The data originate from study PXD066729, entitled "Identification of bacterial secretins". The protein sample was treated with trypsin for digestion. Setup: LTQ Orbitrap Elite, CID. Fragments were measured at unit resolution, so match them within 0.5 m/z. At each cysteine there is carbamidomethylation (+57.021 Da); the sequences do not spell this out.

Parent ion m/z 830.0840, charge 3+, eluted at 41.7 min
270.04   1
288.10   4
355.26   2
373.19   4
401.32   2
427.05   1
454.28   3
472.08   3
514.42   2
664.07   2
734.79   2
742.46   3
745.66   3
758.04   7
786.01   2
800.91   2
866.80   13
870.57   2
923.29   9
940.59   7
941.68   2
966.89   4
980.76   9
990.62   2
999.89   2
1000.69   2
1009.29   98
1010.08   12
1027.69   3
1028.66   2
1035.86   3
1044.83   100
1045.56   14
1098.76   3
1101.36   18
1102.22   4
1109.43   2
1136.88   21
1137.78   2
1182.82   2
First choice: TDALAGDLLEYIDASPTPYHAVR, confident
Modified residues: none; Molecular formula: C111H170N28O37; Calculated mass: 2487.2282 Da; Mass error: +0.8 ppm; Cleavages seen: 14 of 22; From protein: M18 family aminopeptidase (MXAN_2382, Q1D9S1); Protein positions: 19-41; Measured neutral mass: 2487.230 Da; Cleavage: one end was not made by the enzyme; Residues the ladder does not order: T1-D2, I12-D13, P16-T17, P18-R23
Labelled peaks:
270.04   1 none
288.10   4 b3
355.26   2 none
373.19   4 a4
401.32   2 b4
427.05   1 none
454.28   3 b5-H2O
472.08   3 none
514.42   2 none
664.07   2 y12^2
734.79   2 none
742.46   3 y6
745.66   3 y13^2
758.04   7 none
786.01   2 none
800.91   2 none
866.80   13 y15^2
870.57   2 b9
923.29   9 y16^2
940.59   7 y8
941.68   2 y8 isotope
966.89   4 none
980.76   9 y17^2
990.62   2 none
999.89   2 none
1000.69   2 none
1009.29   98 y18^2
1010.08   12 none
1027.69   3 y9
1028.66   2 y9 isotope
1035.86   3 none
1044.83   100 y19^2
1045.56   14 none
1098.76   3 y10
1101.36   18 y20^2
1102.22   4 none
1109.43   2 none
1136.88   21 y21^2
1137.78   2 none
1182.82   2 none